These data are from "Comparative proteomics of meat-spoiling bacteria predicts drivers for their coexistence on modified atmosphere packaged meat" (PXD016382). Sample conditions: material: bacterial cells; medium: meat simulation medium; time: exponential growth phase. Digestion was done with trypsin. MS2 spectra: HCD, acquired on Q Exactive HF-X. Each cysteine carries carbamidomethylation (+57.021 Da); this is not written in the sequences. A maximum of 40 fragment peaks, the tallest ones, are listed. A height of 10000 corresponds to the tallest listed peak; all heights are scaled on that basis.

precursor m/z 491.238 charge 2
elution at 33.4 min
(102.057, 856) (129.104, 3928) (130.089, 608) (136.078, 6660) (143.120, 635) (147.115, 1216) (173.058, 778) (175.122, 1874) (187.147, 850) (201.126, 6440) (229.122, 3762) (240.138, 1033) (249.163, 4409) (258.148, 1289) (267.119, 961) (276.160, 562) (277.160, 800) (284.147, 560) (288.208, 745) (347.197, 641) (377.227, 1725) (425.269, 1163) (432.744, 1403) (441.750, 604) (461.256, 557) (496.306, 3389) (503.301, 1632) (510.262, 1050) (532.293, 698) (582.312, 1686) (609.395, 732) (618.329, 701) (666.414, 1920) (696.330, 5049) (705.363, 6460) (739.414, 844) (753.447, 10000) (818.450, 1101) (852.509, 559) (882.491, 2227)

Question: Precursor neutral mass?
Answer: The value is 980.461 Da, the product of (m/z − 1.00728) and 2.

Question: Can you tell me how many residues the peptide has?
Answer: 9 amino acid residues.

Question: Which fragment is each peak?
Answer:
ion	m/z
y1 +K	147.12
y2 +E	276.16
y3 +A	347.20
y4 +Y	510.26
y6 +GE	696.33
b2 +DG	173.06
y1-H2O	129.10
y1-NH3	130.09
a3	258.15
immonium E	102.06
immonium Y	136.08

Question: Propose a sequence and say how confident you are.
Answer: DGLGEYAEK
Certainty: 0.99

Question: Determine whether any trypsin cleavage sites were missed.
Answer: No, none.